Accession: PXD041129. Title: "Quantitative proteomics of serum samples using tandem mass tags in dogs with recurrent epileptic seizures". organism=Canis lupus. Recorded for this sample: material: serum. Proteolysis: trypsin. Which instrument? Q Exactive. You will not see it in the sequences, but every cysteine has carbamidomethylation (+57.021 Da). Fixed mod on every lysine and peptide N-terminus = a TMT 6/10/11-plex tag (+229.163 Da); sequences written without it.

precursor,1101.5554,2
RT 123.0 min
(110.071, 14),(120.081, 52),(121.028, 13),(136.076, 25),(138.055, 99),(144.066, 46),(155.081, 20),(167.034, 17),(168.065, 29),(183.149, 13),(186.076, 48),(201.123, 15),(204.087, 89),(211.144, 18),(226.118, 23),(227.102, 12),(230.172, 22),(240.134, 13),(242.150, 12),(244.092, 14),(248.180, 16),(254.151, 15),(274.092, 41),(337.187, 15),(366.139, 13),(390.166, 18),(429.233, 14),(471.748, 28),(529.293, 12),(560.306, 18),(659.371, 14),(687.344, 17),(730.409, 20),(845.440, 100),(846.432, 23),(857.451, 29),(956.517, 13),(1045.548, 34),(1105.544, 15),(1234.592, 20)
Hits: {"GICVADPYEVTVLQDFF": 0.75}
Matched peaks: 120.081 (Imm-F), 136.076 (Imm-Y), 230.172 (cleaved tag), 390.166 (int PYE), 429.233 (int EVTV), 560.306 (b3), 659.371 (b4), 730.409 (b5), 845.440 (b6), 1105.544 (b8), 1234.592 (b9)